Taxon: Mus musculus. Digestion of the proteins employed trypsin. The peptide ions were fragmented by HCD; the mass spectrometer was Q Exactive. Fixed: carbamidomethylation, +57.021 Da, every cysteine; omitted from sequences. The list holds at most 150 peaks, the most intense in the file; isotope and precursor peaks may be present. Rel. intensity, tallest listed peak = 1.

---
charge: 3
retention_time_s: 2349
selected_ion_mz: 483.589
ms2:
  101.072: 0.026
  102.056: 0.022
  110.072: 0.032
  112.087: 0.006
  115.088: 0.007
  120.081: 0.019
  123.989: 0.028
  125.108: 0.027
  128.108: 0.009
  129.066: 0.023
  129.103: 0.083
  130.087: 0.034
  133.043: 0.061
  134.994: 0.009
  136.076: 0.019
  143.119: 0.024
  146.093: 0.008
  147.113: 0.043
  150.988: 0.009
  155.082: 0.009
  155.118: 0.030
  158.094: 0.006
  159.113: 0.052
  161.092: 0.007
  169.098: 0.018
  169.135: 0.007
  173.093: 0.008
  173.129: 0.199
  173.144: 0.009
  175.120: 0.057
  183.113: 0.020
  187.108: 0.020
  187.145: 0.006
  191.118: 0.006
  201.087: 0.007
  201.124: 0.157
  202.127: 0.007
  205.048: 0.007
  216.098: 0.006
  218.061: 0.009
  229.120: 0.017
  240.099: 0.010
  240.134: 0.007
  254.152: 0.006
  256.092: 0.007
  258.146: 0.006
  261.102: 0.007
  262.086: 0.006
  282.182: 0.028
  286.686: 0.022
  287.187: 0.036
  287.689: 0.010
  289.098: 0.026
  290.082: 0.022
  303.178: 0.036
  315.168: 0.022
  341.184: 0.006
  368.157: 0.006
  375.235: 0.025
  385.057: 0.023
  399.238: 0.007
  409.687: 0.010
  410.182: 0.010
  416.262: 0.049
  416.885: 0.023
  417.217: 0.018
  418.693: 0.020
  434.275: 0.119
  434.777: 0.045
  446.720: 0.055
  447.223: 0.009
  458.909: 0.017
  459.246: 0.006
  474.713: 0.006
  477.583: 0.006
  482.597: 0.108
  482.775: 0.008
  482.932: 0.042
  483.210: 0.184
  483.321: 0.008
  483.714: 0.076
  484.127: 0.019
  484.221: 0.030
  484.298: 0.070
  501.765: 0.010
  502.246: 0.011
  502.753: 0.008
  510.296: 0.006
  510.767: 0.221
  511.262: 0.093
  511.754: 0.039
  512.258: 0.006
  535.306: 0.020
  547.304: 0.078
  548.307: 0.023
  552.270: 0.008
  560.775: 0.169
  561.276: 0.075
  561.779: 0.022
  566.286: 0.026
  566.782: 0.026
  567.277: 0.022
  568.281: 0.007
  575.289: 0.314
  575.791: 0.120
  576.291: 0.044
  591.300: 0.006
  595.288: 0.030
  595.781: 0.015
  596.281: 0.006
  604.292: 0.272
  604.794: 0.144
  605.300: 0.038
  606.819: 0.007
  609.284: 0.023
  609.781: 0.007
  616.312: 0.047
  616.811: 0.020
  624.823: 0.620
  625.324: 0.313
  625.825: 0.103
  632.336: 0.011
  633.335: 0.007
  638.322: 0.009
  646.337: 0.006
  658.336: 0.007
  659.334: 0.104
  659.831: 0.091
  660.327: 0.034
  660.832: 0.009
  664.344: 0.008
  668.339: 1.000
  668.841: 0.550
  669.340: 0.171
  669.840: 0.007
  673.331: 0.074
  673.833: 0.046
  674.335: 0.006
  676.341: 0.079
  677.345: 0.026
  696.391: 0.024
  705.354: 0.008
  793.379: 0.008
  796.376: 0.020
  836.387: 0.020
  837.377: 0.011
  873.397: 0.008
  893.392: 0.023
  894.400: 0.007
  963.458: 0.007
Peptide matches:
  LSVEAREEMTRK (0.99)
PTMs: none | Molecular formula: C59H105N19O21S | Bonds covered: 7 of 11 | Source protein: Neuroblastoma amplified sequence (Nbas, E9Q411) | Location: 1894-1905 | Organism: Mus musculus | Precursor neutral mass: 1447.745 Da | Stretches of unproven order: A5-E7, M9-R11
Interpreted peaks: y1 +K at 147.11; y4 +MTR at 535.31; y5 +E at 664.34; y8++ +ARE at 510.77; y9++ +E at 575.29; y10++ +V at 624.82; y10+++ at 416.89; y11++ +S at 668.34; b2 +LS at 201.12; y1-H2O at 129.10; y1-NH3 at 130.09; y5-H2O at 646.34; y8-H2O++ at 501.77; y9-H2O++ at 566.29; y10-NH3++ at 616.31; y11-H2O++ at 659.33; b2-H2O at 183.11; b3-H2O at 282.18; a2 at 173.13; prec-H2O+++ at 477.58; internal-SV-CO at 159.11; internal-SV-H2O at 169.10; internal-EA-CO at 173.09; internal-SV at 187.11; internal-EA at 201.09; internal-VE at 229.12; imm(E) at 102.06; imm(R-NH3) at 112.09; b2 iso1 at 202.13; y10+++ iso1 at 417.22; y9-H2O++ iso1 at 566.78; y9++ iso1 at 575.79; y9++ iso2 at 576.29; y10-NH3++ iso1 at 616.81; y10++ iso1 at 625.32; y10++ iso2 at 625.83; y11-H2O++ iso1 at 659.83; y11-H2O++ iso2 at 660.33; y11-H2O++ iso3 at 660.83; y11++ iso1 at 668.84; y11++ iso2 at 669.34; y11++ iso3 at 669.84